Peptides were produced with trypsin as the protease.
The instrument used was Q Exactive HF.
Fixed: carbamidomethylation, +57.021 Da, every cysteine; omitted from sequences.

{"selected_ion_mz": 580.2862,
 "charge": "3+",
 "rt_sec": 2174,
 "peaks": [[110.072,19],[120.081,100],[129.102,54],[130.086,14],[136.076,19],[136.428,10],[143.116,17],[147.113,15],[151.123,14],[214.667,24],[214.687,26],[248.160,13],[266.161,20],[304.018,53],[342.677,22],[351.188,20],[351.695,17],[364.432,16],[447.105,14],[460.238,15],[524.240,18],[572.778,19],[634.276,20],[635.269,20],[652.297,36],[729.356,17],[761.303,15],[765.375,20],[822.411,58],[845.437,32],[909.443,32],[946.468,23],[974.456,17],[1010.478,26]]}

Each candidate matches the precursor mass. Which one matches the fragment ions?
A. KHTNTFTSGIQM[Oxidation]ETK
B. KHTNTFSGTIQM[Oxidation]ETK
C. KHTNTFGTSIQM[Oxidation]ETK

Pick A, KHTNTFTSGIQM[Oxidation]ETK.

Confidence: 99%
Marked peaks: 110.072 is H immonium, 120.081 is F immonium, 129.102 is y1-18, 130.086 is y1-17, 147.113 is y1, 248.160 is y2, 266.161 is b2, 460.238 is y4-64, 524.240 is y4, 634.276 is y5-18, 635.269 is y5-17, 652.297 is y5, 729.356 is b6, 765.375 is y6, 822.411 is y7, 845.437 is y8-64, 909.443 is y8, 946.468 is a9, 974.456 is b9, 1010.478 is y9